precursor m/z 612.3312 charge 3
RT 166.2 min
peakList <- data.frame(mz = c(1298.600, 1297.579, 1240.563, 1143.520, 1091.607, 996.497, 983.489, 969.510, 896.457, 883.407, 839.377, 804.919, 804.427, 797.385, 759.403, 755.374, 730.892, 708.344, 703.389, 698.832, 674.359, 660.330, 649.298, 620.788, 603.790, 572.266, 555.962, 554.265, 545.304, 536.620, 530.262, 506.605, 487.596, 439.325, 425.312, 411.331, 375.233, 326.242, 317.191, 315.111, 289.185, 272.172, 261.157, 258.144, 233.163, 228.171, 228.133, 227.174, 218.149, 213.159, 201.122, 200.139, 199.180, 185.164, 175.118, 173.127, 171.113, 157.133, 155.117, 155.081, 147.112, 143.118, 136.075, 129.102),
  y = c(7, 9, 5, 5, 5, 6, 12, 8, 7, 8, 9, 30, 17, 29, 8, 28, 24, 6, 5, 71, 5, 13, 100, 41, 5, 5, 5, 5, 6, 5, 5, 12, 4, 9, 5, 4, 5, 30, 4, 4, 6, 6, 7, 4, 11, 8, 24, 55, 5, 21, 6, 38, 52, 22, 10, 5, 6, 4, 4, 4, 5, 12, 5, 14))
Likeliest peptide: LLVIVGPC(cam)SVHDIAS(fo)AR [fairly confident]
Modifications: carbamidomethylation on C8 and formylation on S15
Formula: C80H135N23O24S
Matched intensity: 64%
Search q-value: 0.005
Observed mass: 1833.972 Da
Marked peaks:
* 155.081 = int GP
* 175.118 = y1
* 185.164 = int LV-CO
* 199.180 = a2
* 213.159 = int LV
* 227.174 = b2
* 315.111 = int GPC(cam)
* 326.242 = b3
* 411.331 = a4
* 425.312 = int LVIV
* 439.325 = b4
* 545.304 = y5
* 572.266 = y10++
* 620.788 = y11++
* 649.298 = y12++
* 660.330 = y6
* 698.832 = y13++
* 755.374 = y14++
* 797.385 = y7
* 804.919 = y15++
* 896.457 = y8
* 983.489 = y9
* 1143.520 = y10
* 1240.563 = y11
* 1297.579 = y12

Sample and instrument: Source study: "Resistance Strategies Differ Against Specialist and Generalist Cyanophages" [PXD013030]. The sample: organism: Synechococcus; treatment: cyanophage infection. Cleavage enzyme: trypsin. The spectra come from Q Exactive, and fragmentation was by HCD.